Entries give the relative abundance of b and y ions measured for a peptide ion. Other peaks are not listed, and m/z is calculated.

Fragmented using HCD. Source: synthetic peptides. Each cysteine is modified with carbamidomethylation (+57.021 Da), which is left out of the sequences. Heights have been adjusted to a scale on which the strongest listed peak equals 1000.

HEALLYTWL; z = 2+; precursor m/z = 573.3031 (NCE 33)
(132.102, 290) (y1) | (267.109, 360) (b2) | (318.181, 370) (y2) | (338.146, 350) (b3)
(414.716, 70) (b7++) | (451.230, 650) (b4) | (564.314, 1000) (b5) | (727.377, 640) (b6)
(828.425, 540) (b7) | (1014.504, 60) (b8)

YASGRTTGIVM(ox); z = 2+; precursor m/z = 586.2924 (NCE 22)
(166.053, 1000) (y1) | (235.108, 240) (b2) | (265.122, 800) (y2) | (322.140, 30) (b3)
(378.206, 30) (y3) | (435.227, 50) (y4) | (454.235, 70) (b9++) | (469.242, 100) (y9++)
(503.769, 120) (b10++) | (504.761, 30) (y10++) | (535.262, 20) (b5) | (536.275, 30) (y5)
(636.310, 30) (b6) | (637.323, 20) (y6) | (737.358, 60) (b7) | (794.379, 40) (b8)
(850.445, 50) (y8) | (907.463, 610) (b9) | (937.477, 300) (y9) | (1006.532, 660) (b10)
(1008.514, 40) (y10)

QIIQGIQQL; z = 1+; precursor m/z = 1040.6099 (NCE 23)
(242.150, 110) (b2) | (355.234, 110) (b3) | (388.219, 380) (y3) | (483.293, 290) (b4)
(501.303, 40) (y4) | (540.314, 430) (b5) | (558.325, 250) (y5) | (653.398, 1000) (b6)
(686.383, 840) (y6) | (781.457, 710) (b7) | (799.467, 600) (y7) | (909.515, 800) (b8)
(912.551, 30) (y8)

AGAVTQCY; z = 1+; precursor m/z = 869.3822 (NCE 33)
(129.066, 90) (b2) | (182.081, 140) (y1) | (200.103, 520) (b3) | (299.171, 280) (b4)
(342.112, 1000) (y2) | (400.219, 240) (b5) | (470.170, 120) (y3) | (528.278, 120) (b6)
(571.218, 150) (y4) | (670.286, 60) (y5) | (688.308, 60) (b7)

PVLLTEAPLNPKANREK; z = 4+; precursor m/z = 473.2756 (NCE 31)
(147.113, 170) (y1) | (197.128, 150) (b2) | (310.213, 280) (b3) | (373.219, 20) (y6++)
(389.560, 340) (y10+++) | (413.239, 30) (y11+++) | (421.746, 130) (y7++) | (423.297, 90) (b4)
(456.253, 10) (y12+++) | (478.767, 170) (y8++) | (535.309, 180) (y9++) | (546.299, 30) (y4)
(565.325, 20) (y15+++) | (583.836, 1000) (y10++) | (617.337, 80) (y5) | (619.354, 260) (y11++)
(637.379, 20) (b12++) | (653.387, 110) (b6) | (683.875, 60) (y12++) | (724.424, 10) (b7)
(734.399, 20) (y13++) | (745.432, 10) (y6) | (842.484, 150) (y7) | (956.527, 40) (y8)
(1069.611, 10) (y9)

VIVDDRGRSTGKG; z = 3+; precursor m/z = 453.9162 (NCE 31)
(213.160, 80) (b2) | (409.733, 90) (y8++) | (467.247, 330) (y9++) | (524.760, 80) (y10++)
(574.294, 1000) (y11++) | (630.836, 590) (y12++) | (642.855, 10) (b12++)

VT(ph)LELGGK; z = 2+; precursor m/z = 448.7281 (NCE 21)
(147.113, 30) (y1) | (204.134, 40) (y2) | (261.156, 190) (y3) | (281.090, 270) (b2)
(308.687, 20) (y6++) | (374.240, 260) (y4) | (394.174, 10) (b3) | (503.282, 430) (y5)
(523.216, 60) (b4) | (616.366, 1000) (y6) | (797.380, 560) (y7)

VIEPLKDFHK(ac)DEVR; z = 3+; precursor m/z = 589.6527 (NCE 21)
(175.119, 30) (y1) | (213.160, 390) (b2) | (274.187, 100) (y2) | (342.202, 140) (b3)
(403.230, 10) (y3) | (486.749, 530) (y7++) | (518.257, 40) (y4) | (540.298, 40) (b9++)
(544.262, 30) (y8++) | (608.309, 40) (y9++) | (625.351, 40) (b10++) | (664.852, 30) (y10++)
(682.864, 30) (b11++) | (688.362, 60) (y5) | (713.378, 1000) (y11++) | (747.385, 90) (b12++)
(777.899, 800) (y12++) | (795.461, 220) (b7) | (834.441, 110) (y13++) | (1087.517, 10) (y8)

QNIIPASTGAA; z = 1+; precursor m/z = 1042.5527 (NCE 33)
(218.114, 30) (y3) | (243.109, 50) (b2) | (319.161, 40) (y4) | (356.193, 710) (b3)
(406.193, 70) (y5) | (469.277, 120) (b4) | (477.230, 20) (y6) | (566.330, 20) (b5)
(574.283, 1000) (y7) | (637.367, 20) (b6) | (687.367, 40) (y8) | (724.399, 20) (b7)
(825.446, 20) (b8)

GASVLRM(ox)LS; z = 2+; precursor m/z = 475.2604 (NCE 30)
(106.050, 263) (y1) | (129.066, 211) (b2) | (216.098, 263) (b3) | (219.134, 70) (y2)
(315.166, 70) (b4) | (366.197, 88) (b7++) | (367.715, 53) (y6++) | (411.231, 53) (y7++)
(422.739, 35) (b8++) | (446.750, 18) (y8++) | (522.270, 333) (y4) | (584.352, 70) (b6)
(635.354, 1000) (y5) | (731.387, 175) (b7) | (734.423, 246) (y6) | (821.455, 404) (y7)
(844.471, 175) (b8)

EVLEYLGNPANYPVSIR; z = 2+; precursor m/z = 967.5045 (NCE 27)
(175.119, 80) (y1) | (229.118, 100) (b2) | (288.203, 40) (y2) | (342.202, 80) (b3)
(375.235, 100) (y3) | (460.253, 10) (y8++) | (471.245, 170) (b4) | (474.303, 20) (y4)
(508.780, 20) (y9++) | (571.356, 450) (y5) | (634.308, 140) (b5) | (650.854, 20) (y12++)
(732.386, 60) (y13++) | (734.420, 180) (y6) | (747.392, 90) (b6) | (804.414, 50) (b7)
(848.462, 100) (y7) | (853.449, 20) (y15++) | (918.457, 80) (b8) | (919.500, 60) (y8)
(1016.552, 1000) (y9) | (1130.595, 210) (y10) | (1187.617, 730) (y11) | (1200.589, 20) (b11)
(1300.701, 280) (y12) | (1363.653, 70) (b12) | (1463.764, 160) (y13) | (1592.807, 60) (y14)
(1705.891, 20) (y15)

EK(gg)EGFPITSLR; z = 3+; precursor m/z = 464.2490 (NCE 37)
(175.119, 150) (y1) | (288.203, 40) (y2) | (343.713, 60) (y6++) | (372.188, 60) (b2)
(375.235, 150) (y3) | (476.283, 1000) (y4) | (501.230, 30) (b3) | (558.252, 20) (b4)
(589.367, 310) (y5) | (686.420, 230) (y6) | (705.320, 140) (b5)

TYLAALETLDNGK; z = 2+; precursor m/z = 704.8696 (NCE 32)
(147.113, 10) (y1) | (204.134, 50) (y2) | (265.118, 1000) (b2) | (318.177, 180) (y3)
(378.202, 340) (b3) | (433.204, 230) (y4) | (449.239, 130) (b4) | (520.277, 70) (b5)
(546.288, 130) (y5) | (633.361, 20) (b6) | (647.336, 280) (y6) | (776.378, 400) (y7)
(889.463, 440) (y8) | (960.500, 500) (y9) | (1031.537, 580) (y10) | (1144.621, 330) (y11)

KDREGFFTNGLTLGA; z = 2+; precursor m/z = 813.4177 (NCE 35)
(147.076, 310) (y2) | (244.129, 120) (b2) | (260.160, 370) (y3) | (361.208, 180) (y4)
(400.230, 120) (b3) | (440.719, 90) (b7++) | (491.243, 180) (b8++) | (529.273, 110) (b4)
(548.265, 200) (b9++) | (576.775, 1000) (b10++) | (586.294, 130) (b5) | (633.317, 660) (b11++)
(683.841, 420) (b12++) | (733.363, 380) (b6) | (740.383, 130) (b13++) | (768.894, 60) (b14++)
(880.431, 390) (b7) | (981.479, 270) (b8) | (1095.522, 360) (b9) | (1152.543, 580) (b10)
(1265.627, 290) (b11) | (1366.675, 110) (b12)